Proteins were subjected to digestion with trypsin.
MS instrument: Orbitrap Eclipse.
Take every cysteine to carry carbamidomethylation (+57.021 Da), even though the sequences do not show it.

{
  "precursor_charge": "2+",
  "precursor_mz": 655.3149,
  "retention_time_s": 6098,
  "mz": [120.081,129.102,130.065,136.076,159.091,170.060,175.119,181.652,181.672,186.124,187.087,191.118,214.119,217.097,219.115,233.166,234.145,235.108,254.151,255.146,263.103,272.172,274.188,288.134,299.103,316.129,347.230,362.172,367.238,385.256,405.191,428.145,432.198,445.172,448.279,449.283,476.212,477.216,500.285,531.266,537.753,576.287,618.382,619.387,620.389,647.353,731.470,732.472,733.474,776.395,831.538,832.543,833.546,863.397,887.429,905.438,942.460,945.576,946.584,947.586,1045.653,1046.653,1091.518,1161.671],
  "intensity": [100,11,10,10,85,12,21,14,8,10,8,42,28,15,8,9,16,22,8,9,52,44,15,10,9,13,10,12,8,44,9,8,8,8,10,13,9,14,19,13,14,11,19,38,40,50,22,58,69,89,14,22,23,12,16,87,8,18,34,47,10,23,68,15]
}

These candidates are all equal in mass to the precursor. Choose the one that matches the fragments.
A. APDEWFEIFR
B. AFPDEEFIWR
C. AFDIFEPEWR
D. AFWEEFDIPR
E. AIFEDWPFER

Best fit: D

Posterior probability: 0.99
Fragment ions:
| m/z | ion |
|---|---|
| 120.081 | F immonium |
| 159.091 | W immonium |
| 175.119 | y1 |
| 191.118 | a2 |
| 219.115 | b2 |
| 235.108 | int(FD-CO) |
| 255.146 | y2-NH3 |
| 263.103 | int(FD) |
| 272.172 | y2 |
| 288.134 | int(WE-CO) |
| 316.129 | int(WE) |
| 385.256 | y3 |
| 405.191 | b3 |
| 445.172 | int(WEE) |
| 500.285 | y4 |
| 537.753 | y8-NH3^2+ |
| 647.353 | y5 |
| 776.395 | y6 |
| 887.429 | y7-H2O |
| 905.438 | y7 |
| 1091.518 | y8 |